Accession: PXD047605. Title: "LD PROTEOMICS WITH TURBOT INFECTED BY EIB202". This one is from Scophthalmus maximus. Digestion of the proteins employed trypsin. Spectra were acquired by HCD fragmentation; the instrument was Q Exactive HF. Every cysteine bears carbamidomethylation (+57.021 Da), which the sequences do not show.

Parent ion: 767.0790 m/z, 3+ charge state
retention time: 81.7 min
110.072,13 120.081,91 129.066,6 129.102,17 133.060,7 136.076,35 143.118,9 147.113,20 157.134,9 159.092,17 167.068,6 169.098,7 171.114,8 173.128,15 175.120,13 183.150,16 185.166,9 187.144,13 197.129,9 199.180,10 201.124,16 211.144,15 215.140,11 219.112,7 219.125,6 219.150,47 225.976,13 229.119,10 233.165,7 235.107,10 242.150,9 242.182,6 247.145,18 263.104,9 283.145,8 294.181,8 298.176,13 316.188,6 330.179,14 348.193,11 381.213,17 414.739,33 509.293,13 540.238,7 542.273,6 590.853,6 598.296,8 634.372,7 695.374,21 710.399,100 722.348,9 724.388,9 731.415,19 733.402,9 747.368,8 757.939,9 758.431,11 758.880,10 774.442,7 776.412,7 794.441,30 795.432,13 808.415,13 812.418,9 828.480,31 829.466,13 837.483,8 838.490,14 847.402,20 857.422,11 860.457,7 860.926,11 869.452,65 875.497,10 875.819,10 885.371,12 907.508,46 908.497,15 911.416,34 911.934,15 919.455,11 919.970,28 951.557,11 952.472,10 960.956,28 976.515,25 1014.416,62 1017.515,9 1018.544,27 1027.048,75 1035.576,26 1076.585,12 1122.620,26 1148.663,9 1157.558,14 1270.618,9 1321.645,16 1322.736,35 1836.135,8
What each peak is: 120.081 -> F immonium; 175.120 -> y1; 219.150 -> a2; 247.145 -> b2; 298.176 -> int. TLT-H2O; 316.188 -> int. TLT; 330.179 -> b3-H2O; 348.193 -> b3; 414.739 -> y8 2+; 634.372 -> y6; 731.415 -> y7; 812.418 -> y16-NH3 2+; 828.480 -> y8; 860.457 -> y17-H2O 2+; 860.926 -> y17-NH3 2+; 869.452 -> y17 2+; 919.970 -> y18 2+; 952.472 -> b9; 976.515 -> y19 2+; 1018.544 -> y20-NH3 2+; 1027.048 -> y20 2+; 1076.585 -> y21 2+
First choice: FVTLTPGDVFLTGTPPGVGVFR with a sodium ion in place of a proton (+21.982 Da); the site is not settled [40%]